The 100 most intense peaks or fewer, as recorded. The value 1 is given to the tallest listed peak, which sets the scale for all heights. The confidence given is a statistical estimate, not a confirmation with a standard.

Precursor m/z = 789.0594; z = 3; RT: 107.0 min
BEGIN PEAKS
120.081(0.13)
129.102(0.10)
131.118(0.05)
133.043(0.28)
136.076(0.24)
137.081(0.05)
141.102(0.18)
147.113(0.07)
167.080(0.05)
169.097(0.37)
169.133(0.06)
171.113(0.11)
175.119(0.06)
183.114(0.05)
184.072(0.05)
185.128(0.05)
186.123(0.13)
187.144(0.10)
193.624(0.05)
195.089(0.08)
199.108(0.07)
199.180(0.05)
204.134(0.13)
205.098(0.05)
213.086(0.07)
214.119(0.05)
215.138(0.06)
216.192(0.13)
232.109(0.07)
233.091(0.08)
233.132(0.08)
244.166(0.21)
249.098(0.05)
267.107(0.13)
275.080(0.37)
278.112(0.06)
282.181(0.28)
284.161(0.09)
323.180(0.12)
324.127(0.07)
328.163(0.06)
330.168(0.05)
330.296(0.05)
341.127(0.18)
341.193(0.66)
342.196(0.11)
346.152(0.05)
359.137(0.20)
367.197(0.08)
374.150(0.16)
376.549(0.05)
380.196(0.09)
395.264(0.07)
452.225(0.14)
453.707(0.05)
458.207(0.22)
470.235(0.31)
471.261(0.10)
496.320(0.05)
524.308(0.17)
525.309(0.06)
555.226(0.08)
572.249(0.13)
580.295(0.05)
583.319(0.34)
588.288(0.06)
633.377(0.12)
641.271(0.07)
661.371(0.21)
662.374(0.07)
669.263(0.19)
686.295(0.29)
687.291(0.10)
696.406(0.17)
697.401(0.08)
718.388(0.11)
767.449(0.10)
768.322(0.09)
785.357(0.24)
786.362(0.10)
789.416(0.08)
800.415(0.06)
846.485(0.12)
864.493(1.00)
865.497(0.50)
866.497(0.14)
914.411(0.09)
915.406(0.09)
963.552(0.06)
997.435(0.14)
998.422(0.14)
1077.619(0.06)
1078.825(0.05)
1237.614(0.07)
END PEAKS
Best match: PTC[+57.0215]VNNVETLC[+57.0215]NVPAIIEHGK (0.99)
PTMs: carbamidomethylation on C3 and carbamidomethylation on C11; Monoisotopic mass: 2364.1566 Da; Precursor error: -0.1 ppm; Intensity explained: 75%; Bonds covered: 17 of 20; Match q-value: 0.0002; Protein's organism: Proteus mirabilis; Measured neutral mass: 2364.156 Da; Order not fixed by the main ion series: P1-T2, T9-C11
What each peak is: 129.102 (y(1)-H2O); 133.043 (C(cam) immonium); 141.102 (int(PA-CO)); 147.113 (y(1)); 169.097 (int(PA)); 171.113 (a(2)); 185.128 (int(AI)); 186.123 (y(2)-H2O); 187.144 (int(TL-CO)); 195.089 (int(HG)); 199.108 (b(2)); 204.134 (y(2)); 214.119 (int(VN)); 215.138 (int(TL)); 249.098 (int(EH-H2O)); 267.107 (int(EH)); 275.080 (int(C[+57.0215]N)); 282.181 (int(PAI)); 323.180 (y(3)-H2O); 328.163 (int(VNN)); 330.168 (int(VET)); 341.127 (b(3)-H2O); 341.193 (y(3)); 342.196 (y(3) isotope); 359.137 (b(3)); 374.150 (int(C[+57.0215]VN)); 380.196 (int(IEH)); 395.264 (int(PAII)); 452.225 (y(4)-H2O); 458.207 (b(4)); 470.235 (y(4)); 524.308 (int(PAIIE)); 525.309 (int(PAIIE) isotope); 555.226 (b(5)-NH3); 572.249 (b(5)); 583.319 (y(5)); 661.371 (int(PAIIEH)); 662.374 (int(PAIIEH) isotope); 669.263 (b(6)-NH3); 686.295 (b(6)); 696.406 (y(6)); 767.449 (y(7)); 785.357 (b(7)); 786.362 (b(7) isotope); 846.485 (y(8)-H2O); 864.493 (y(8)); 865.497 (y(8) isotope); 866.497 (y(8) 2nd isotope); 914.411 (b(8)); 915.406 (b(8) isotope); 963.552 (y(9)); 997.435 (b(9)-H2O); 998.422 (b(9)-NH3); 1077.619 (y(10))

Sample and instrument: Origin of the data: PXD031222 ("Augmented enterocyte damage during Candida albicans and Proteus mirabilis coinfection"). Species listed for the study: Candida albicans and Proteus mirabilis HI4320. Experimental condition: strain: HI4320; medium: KBM cell culture medium; treatment: none (unconditioned medium); time: 5 h. Protease for the digest: trypsin. Spectra from Q Exactive HF.